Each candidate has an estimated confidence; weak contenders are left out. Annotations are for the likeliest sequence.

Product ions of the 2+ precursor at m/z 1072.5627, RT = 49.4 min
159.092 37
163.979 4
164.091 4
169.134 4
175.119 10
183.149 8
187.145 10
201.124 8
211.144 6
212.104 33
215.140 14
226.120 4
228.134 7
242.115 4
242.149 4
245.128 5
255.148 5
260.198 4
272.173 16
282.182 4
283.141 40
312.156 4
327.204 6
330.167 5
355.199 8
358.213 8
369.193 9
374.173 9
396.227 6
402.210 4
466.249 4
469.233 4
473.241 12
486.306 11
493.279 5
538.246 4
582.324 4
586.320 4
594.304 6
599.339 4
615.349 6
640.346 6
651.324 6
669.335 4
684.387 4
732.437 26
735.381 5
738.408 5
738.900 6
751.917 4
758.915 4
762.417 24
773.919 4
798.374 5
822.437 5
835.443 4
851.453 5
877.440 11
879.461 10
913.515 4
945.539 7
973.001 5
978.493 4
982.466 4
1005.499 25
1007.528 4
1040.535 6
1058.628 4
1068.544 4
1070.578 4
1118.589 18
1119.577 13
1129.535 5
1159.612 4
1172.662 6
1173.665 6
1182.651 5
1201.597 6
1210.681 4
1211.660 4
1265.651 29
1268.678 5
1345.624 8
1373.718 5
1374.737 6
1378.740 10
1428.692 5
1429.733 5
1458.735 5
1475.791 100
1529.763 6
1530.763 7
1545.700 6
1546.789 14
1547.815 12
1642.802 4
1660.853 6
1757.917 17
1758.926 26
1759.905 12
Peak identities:
| m/z | ion |
|---|---|
| 175.119 | y1 |
| 272.173 | y2 |
| 486.306 | y4 |
| 615.349 | y5 |
| 762.417 | y6 |
| 877.440 | y7 |
| 1005.499 | y8 |
| 1118.589 | y9 |
| 1265.651 | y10 |
| 1378.740 | y11 |
| 1475.791 | y12 |
| 738.408 | y12²⁺ |
| 773.919 | y13²⁺ |
| 1660.853 | y14 |
| 1757.917 | y15 |
| 201.124 | b2 |
| 669.335 | b6 |
| 879.461 | b8 |
| 1529.763 | b13 |
| 255.148 | y2-NH3 |
| 822.437 | y14-NH3²⁺ |
| 369.193 | b3-H2O |
| 466.249 | b4-H2O |
| 651.324 | b6-H2O |
| 183.149 | internal-PI-CO |
| 187.145 | internal-TL-CO |
| 211.144 | internal-PI |
| 212.104 | internal-PN |
| 215.140 | internal-TL |
| 242.149 | internal-IQ |
| 282.182 | internal-API |
| 283.141 | internal-PNA |
| 358.213 | internal-PIF |
| 396.227 | internal-NAPI |
| 493.279 | internal-PNAPI |
| 640.346 | internal-PNAPIF |
| 159.092 | W immonium |
| 1530.763 | b13 13C |
| 1758.926 | y15 13C |
Proposed sequence: LSWPNAPIFIQDFETLPR (firm)
Modifications: none | Elemental formula: C102H150N24O27 | Intensity explained: 61% | Cleavages seen: 15 of 17 | Measured neutral mass: 2143.111 Da

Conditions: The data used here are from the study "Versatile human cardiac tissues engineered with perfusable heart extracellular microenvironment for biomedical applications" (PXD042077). The origin of the sample is Sus scrofa domesticus. Sample conditions: material: decellularized heart extracellular matrix hydrogel. The peptides result from digestion with trypsin. Note that the data were acquired on Q Exactive HF with HCD fragmentation.